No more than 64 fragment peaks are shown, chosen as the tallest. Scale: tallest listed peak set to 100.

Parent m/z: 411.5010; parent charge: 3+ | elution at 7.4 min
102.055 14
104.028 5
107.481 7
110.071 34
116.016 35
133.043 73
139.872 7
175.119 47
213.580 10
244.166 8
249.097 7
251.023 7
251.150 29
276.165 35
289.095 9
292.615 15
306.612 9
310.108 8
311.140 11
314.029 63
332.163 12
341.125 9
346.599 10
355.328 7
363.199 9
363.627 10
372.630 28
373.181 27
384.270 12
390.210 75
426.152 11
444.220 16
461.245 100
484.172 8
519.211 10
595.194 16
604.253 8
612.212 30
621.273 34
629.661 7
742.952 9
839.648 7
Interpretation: C(+57.02)QHGEC(+57.02)ANTR - 99%
Chemical formula: C45H73N19O18S2; Precursor error: -0.9 ppm; Protein: Latent-transforming growth factor beta-binding protein 4 (LTBP4, Q8N2S1); Organism: Homo sapiens; Order not fixed by the main ion series: C1-Q2, G4-E5
Fragment assignments:
102.055  immonium E
110.071  immonium H
133.043  a1
175.119  y1
213.580  b3++
276.165  y2
289.095  b2
306.612  b5++
311.140  y5++
373.181  y3-NH3
390.210  y3
426.152  b3
444.220  y4-NH3
461.245  y4
595.194  b5-NH3
604.253  y5-NH3
612.212  b5
621.273  y5

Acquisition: The origin of the sample is Homo sapiens. The sample: material: colorectal tissue, microdissected cells (FFPE); clinical group: normal mucosa. enzyme=trypsin. How were the ions fragmented? By HCD.